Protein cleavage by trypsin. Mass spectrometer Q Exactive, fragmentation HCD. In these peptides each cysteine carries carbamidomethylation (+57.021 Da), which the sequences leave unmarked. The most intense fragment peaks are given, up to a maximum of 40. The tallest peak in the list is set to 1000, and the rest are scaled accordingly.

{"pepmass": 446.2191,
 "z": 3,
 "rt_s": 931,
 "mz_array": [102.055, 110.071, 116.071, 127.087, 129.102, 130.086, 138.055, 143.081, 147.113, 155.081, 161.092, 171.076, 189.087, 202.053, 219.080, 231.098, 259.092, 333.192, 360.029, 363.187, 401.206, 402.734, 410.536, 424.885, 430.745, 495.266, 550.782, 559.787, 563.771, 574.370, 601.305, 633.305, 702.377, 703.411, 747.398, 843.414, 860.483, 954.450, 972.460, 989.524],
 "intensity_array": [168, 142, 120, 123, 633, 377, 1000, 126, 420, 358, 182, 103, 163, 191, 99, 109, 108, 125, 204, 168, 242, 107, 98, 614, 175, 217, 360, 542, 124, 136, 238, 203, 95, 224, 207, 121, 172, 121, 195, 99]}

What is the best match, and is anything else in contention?
#1 AM[Oxidation]EEILRDSEK (near certain, 99%)

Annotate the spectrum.
102.055 (imm E), 129.102 (y1-H2O+), 130.086 (y1-NH3+), 147.113 (y1+), 155.081 (b2-CH4SO+), 219.080 (b2+), 231.098 (y4-NH3++), 363.187 (y3+), 424.885 (p-CH4SO+++), 430.745 (y7++), 495.266 (y8++), 550.782 (y9-H2O++), 559.787 (y9++), 601.305 (y10-CH4SO++), 633.305 (y10++), 747.398 (y6+), 860.483 (y7+), 989.524 (y8+)

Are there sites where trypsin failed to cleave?
1 (after R7).